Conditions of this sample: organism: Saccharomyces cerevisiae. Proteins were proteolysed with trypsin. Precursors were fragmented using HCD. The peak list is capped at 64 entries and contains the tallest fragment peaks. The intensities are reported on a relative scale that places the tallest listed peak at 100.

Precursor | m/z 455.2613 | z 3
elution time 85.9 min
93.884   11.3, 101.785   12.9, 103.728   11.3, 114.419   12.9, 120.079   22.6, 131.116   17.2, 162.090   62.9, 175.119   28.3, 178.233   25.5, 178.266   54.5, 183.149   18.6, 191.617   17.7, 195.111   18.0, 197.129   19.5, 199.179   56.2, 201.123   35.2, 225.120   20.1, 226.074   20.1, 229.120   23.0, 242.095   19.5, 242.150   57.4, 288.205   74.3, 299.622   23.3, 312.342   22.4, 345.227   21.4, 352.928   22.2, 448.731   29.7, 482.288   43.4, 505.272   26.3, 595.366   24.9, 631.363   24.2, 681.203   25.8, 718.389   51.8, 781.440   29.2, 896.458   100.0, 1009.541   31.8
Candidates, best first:
1. LQILDADIHGLR, 99%
PTMs: none
Formula: C60H102N18O18
Error: +0.1 ppm
Share of listed intensity explained: 49%
Backbone bonds with an ion: 9 of 11
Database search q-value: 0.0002
Neutral mass: 1362.762 Da
Order not shown by the fragments: L1-Q2, A6-D7
What each peak is:
| m/z | ion |
|---|---|
| 896.46 | y8 |
| 288.21 | y2 |
| 242.15 | b2 |
| 482.29 | y4 |
| 201.12 | internal LD-CO |
| 1009.54 | y9 |
| 448.73 | y8^2 |
| 781.44 | y7 |
| 175.12 | y1 |
| 505.27 | y9^2 |
| 595.37 | y5 |
| 229.12 | internal LD |
| 345.23 | y3 |
| 225.12 | b2-NH3 |